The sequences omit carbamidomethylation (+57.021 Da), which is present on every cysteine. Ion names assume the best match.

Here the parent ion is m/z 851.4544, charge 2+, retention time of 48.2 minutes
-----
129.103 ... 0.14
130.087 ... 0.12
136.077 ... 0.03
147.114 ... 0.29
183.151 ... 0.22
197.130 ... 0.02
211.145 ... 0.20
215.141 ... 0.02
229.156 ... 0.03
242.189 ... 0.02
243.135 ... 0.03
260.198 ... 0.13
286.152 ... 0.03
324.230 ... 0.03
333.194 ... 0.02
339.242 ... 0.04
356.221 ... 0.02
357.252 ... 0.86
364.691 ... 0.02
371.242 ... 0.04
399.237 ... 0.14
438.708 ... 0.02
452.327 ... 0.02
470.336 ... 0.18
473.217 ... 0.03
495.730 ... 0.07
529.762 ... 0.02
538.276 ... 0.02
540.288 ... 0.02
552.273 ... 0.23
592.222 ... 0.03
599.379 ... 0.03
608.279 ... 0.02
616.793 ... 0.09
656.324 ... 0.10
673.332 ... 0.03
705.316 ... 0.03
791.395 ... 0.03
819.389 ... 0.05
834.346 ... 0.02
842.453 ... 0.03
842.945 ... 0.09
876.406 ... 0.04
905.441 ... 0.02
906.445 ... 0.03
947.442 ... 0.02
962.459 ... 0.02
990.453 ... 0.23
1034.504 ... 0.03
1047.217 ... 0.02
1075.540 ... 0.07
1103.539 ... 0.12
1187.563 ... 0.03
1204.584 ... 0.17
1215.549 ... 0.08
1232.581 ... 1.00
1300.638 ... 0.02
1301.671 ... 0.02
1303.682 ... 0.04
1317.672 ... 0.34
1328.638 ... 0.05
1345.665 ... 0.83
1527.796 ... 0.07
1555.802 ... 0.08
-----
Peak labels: 129.103 y1-H2O, 130.087 y1-NH3, 136.077 immonium Y, 147.114 y1, 183.151 int LP-CO, 211.145 int LP, 215.141 int EL-CO, 242.189 y2-H2O, 243.135 int EL, 260.198 y2, 286.152 b2, 324.230 int LPL, 339.242 y3-H2O, 356.221 int LEL, 357.252 y3, 371.242 a3, 399.237 b3, 438.708 b7 2+, 452.327 y4-H2O, 470.336 y4, 495.730 b8 2+, 552.273 b9 2+, 592.222 int PCYGN, 599.379 y5, 608.279 b10-NH3 2+, 616.793 b10 2+, 656.324 b5, 673.332 b11 2+, 791.395 a6, 819.389 b6, 842.453 precursor-H2O 2+, 842.945 precursor-NH3 2+, 876.406 b7, 962.459 a8, 990.453 b8, 1075.540 a9, 1103.539 b9, 1204.584 a10, 1215.549 b10-NH3, 1232.581 b10, 1303.682 y11, 1317.672 a11, 1328.638 b11-NH3, 1345.665 b11, 1527.796 y13-H2O, 1555.802 b13
Ranked matches: {"RELPCYGNLELPLK": "firm"}
PTMs: only the fixed ones
Molecular formula: C76H124N20O22S
Calculated mass: 1700.8920 Da
Precursor error: +1.3 ppm
Matched intensity: 94%
Backbone bonds with an ion: 11 of 13
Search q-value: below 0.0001
Organism: Trichoplusia ni
Order not shown by the fragments: R1-E2, P4-C5

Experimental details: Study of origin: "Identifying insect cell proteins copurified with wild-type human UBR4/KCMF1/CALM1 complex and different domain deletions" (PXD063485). The sample was taken from Trichoplusia ni. Sample conditions: strain: High Five cells; material: purified recombinant human UBR4/KCMF1/CALM1 complex with copurified insect proteins; extract: HisTrap affinity and size-exclusion purification. enzyme=trypsin. Instrument: Orbitrap Exploris 480; fragmentation: HCD.